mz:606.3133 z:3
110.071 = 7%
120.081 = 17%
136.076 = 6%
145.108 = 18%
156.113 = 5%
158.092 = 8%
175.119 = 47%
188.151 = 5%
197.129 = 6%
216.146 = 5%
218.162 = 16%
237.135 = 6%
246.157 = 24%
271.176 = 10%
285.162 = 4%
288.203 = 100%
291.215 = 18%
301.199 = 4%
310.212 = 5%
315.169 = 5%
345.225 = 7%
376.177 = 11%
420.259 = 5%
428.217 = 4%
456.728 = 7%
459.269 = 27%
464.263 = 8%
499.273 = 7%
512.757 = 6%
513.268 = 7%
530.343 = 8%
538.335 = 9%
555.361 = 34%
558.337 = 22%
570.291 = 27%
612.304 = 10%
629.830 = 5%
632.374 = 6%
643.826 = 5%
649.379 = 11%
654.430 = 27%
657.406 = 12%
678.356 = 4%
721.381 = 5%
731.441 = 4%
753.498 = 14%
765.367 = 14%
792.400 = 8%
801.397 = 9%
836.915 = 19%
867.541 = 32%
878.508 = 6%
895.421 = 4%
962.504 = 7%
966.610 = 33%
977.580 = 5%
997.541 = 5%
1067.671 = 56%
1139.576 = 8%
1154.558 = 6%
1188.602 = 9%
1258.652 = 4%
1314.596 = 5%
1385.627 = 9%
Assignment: (+144.10)-AC(+57.02)PRPEGLNFQDLR 0.99
Explained intensity: 42% | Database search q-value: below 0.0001 | Protein: Replication protein A 32 kDa subunit (Rpa2, Q62193) | Location: 218-231 | Protein's organism: Mus musculus | Measured neutral mass: 1815.918 Da | Residues the ladder does not order: P3-R4, P5-E6, Q11-D12
Ions assigned: imm. F at 120.081; whole tag at 145.108; y1-NH3+ at 158.092; y1+ at 175.119; a1+ at 188.151; b1+ at 216.146; y2-NH3+ at 271.176; y2+ at 288.203; b4++ at 315.169; b2+ at 376.177; b6++ at 428.217; b7++ at 456.728; b8++ at 513.268; b9++ at 570.291; b4-NH3+ at 612.304; b10++ at 643.826; y5+ at 678.356; y12++ at 721.381; b12++ at 765.367; y6+ at 792.400; y13++ at 801.397; b7-NH3+ at 895.421; y8+ at 962.504; b9+ at 1139.576; y10+ at 1188.602

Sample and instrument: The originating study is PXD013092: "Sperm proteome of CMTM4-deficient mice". In terms of species, the sample is from Mus musculus. Sample conditions: material: sperm; itraq mix: Cmtm4 knockout and wild type. Digestion of the proteins employed trypsin. The instrument was Q Exactive.